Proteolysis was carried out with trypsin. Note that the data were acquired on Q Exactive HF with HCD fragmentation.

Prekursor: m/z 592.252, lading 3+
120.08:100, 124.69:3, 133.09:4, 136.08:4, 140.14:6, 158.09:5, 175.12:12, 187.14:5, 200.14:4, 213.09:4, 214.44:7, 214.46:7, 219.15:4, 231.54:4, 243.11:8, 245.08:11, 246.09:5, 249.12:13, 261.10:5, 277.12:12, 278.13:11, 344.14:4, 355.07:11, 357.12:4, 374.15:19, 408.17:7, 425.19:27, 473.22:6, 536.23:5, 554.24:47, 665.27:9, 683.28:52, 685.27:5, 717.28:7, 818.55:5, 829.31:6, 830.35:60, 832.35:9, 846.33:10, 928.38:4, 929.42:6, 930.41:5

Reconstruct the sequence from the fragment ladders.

Precursor (3+) at m/z 592.252: neutral mass 1773.734 Da.

Start at 19.018 (water plus a proton) and follow the y series from the C-terminus:
y1 175.12: +156.10 = R
y2 278.13: +103.01 = C
y3 425.19: +147.06 = F
y4 554.24: +129.05 = E
y5 683.28: +129.04 = E
y6 830.35: +147.07 = F
y7 929.42: +99.07 = V
What is left from the last y ion to MH+: 845.32 = unidentified residues

The b ladder begins at 1.007 (a proton) and is read from the N-terminus:
b2 246.09: +245.08 = a gap that could be M + N
b3 374.15: +128.06 = Q
b4 473.22: +99.07 = V
b6 717.28: +244.06 = a gap that could be D + E
b7 846.33: +129.05 = E

So far the sequence reads [245.08 Da]QV[244.06 Da]EVFEEFCR, with masses in place of the unread parts.

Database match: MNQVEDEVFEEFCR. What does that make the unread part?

245.08 Da is MN, whose residues add up to 245.083.
244.06 Da is ED, whose residues add up to 244.070.
Its calculated mass is 1773.734 Da, and the precursor gives 1773.734.

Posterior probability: 99%
Ions assigned: 175.12 y1 +R; 278.13 y2 +C; 425.19 y3 +F; 554.24 y4 +E; 683.28 y5 +E; 830.35 y6 +F; 929.42 y7 +V; 246.09 b2 +MN; 374.15 b3 +Q; 473.22 b4 +V; 717.28 b6 +ED; 846.33 b7 +E; 158.09 y1-17; 261.10 y2-17; 408.17 y3-17; 536.23 y4-18; 665.27 y5-18; 357.12 b3-17; 829.31 b7-17; 928.38 b8-17; 243.11 internal NQ; 245.08 internal ED; 249.12 internal FE-28; 277.12 internal FE; 120.08 immonium F